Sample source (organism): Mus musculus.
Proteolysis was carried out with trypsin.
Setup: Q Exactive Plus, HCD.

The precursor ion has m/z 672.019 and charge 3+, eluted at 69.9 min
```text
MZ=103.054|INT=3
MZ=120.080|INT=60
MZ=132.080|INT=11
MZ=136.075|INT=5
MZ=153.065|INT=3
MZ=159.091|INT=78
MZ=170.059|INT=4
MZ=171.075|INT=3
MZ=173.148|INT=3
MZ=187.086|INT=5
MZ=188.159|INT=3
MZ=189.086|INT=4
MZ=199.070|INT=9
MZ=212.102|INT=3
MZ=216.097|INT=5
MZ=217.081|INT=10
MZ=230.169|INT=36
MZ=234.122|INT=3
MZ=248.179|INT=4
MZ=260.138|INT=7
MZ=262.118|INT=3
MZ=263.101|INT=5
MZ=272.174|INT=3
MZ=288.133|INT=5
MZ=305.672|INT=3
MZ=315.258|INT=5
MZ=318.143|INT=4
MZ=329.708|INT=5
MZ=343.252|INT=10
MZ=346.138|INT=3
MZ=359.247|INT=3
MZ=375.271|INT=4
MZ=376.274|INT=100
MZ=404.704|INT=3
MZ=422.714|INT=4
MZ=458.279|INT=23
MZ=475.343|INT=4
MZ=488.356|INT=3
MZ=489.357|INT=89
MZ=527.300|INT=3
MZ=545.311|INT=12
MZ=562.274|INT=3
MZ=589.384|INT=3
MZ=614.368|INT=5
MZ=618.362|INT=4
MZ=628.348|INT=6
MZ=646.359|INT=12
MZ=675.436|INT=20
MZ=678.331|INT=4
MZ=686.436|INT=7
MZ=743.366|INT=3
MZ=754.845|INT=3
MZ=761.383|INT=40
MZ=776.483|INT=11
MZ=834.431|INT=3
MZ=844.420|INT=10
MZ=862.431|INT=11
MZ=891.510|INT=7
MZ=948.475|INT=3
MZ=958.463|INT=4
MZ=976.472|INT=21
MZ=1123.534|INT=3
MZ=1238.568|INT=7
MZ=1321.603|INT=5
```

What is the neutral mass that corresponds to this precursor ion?
Subtract 1.00728 from the m/z and multiply the result by 3: 2013.035 Da.

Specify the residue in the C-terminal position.
That is lysine (K).

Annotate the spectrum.
- y1 +K(tmt), 376.27
- y2 +I, 489.36
- y3 +W, 675.44
- y4 +T, 776.48
- y5 +D, 891.51
- b1 +(tmt)-L, 343.25
- b2 +D, 458.28
- b3 +S, 545.31
- b4 +T, 646.36
- b5 +D, 761.38
- b6 +T, 862.43
- b7 +N, 976.47
- b8 +F, 1123.53
- b9 +D, 1238.57
- y1-NH3, 359.25
- y3-NH3^2, 329.71
- b3-H2O, 527.30
- b4-H2O, 628.35
- b6-H2O, 844.42
- b7-H2O, 958.46
- b10-H2O, 1321.60
- a1, 315.26
- a4, 618.36
- a6, 834.43
- a7, 948.48
- int ST-H2O, 171.08
- int ST, 189.09
- int TD-H2O, 199.07
- int TN, 216.10
- int TD, 217.08
- int NF-CO, 234.12
- int TW-CO, 260.14
- int NF, 262.12
- int FD, 263.10
- int TW, 288.13
- immonium F, 120.08
- immonium W, 159.09
- whole tag, 230.17

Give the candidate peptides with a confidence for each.
(tmt)-LDSTDTNFDTWIK(tmt)
Estimated probability: 99%

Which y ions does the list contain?
y1, y2, y3, y4 and y5.

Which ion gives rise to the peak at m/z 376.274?
Peak m/z 376.274 -> y1: the last residue (K), charge 1+.

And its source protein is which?
Protein SGT1 homolog (Sugt1, Q9CX34), residues 108 to 120.